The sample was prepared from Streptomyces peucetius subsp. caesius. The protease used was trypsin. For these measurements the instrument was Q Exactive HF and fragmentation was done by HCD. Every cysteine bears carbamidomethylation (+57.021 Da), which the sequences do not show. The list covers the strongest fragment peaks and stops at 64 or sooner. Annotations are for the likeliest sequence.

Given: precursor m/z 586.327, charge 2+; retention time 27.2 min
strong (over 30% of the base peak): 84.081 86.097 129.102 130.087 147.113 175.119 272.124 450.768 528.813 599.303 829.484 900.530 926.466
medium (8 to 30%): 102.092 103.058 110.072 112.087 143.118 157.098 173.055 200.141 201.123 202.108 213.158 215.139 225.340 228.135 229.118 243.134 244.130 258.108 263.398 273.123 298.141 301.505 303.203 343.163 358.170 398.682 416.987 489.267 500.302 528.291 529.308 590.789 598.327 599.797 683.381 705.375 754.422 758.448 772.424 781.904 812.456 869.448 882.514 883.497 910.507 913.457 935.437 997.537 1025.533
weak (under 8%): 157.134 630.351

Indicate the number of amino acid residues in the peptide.
Length: 12 residues.

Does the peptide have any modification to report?
Negative.

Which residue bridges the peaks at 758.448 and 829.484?
Measured gap 71.036 versus residue mass 71.037: a match to alanine (A).

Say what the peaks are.
y1 at 147.113, y3 at 303.203, y5 at 489.267, y7 at 758.448, y8 at 829.484, y9 at 900.530, y9^2 at 450.768, y10^2 at 500.302, y11^2 at 528.813, b2 at 173.055, b3 at 272.124, b4 at 343.163, b7 at 683.381, b9 at 869.448, b10 at 926.466, b11 at 1025.533, y1-H2O at 129.102, y1-NH3 at 130.087, y8-NH3 at 812.456, y9-H2O at 882.514, y9-NH3 at 883.497, a3 at 244.130, a11 at 997.537, int GV at 157.098, int GVA at 228.135, Imm-K-NH3 at 84.081, Imm-L/I at 86.097, Imm-R-NH3 at 112.087

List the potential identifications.
DGVAALRGEGVK (prob. 0.99)

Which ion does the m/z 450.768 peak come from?
The peak at m/z 450.768 is the ion y9^2, which here means the last 9 residues (AALRGEGVK), charge 2+.

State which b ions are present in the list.
b2, b3, b4, b7, b9, b10 and b11.